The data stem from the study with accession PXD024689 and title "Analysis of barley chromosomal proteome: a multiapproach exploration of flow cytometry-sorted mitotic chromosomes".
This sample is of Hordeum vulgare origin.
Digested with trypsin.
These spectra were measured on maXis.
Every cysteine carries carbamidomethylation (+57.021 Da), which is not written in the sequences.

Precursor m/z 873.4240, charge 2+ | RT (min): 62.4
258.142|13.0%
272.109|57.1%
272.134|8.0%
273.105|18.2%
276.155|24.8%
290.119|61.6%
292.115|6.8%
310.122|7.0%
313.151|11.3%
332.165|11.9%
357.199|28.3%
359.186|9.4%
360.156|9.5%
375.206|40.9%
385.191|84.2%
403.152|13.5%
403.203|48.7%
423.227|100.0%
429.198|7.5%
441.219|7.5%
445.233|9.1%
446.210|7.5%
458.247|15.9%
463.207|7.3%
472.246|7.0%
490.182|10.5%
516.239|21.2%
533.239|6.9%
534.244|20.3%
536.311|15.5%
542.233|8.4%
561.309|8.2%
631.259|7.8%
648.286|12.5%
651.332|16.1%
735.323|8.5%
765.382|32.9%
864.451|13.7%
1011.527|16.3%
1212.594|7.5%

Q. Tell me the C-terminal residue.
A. Lysine (K)

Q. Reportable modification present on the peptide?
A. None.

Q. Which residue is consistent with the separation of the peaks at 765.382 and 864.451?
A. The distance between the peaks is 99.069, which fits the residue mass of valine (V), 99.068.

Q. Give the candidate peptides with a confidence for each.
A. AMSIMNSFVNDIFEK (prob. 0.99)

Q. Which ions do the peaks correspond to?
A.
y2 +EK	276.155
y3 +F	423.227
y4 +I	536.311
y5 +D	651.332
y6 +N	765.382
y7 +V	864.451
y8 +F	1011.527
y10 +NS	1212.594
b3 +AMS	290.119
b4 +I	403.203
b5 +M	534.244
b6 +N	648.286
b7 +S	735.323
y2-H2O	258.142
b3-H2O	272.109
b4-H2O	385.191
b5-H2O	516.239
b6-NH3	631.259
a4	375.206
int(MSI)	332.165
int(SIMN)	446.210
int(MSIM)	463.207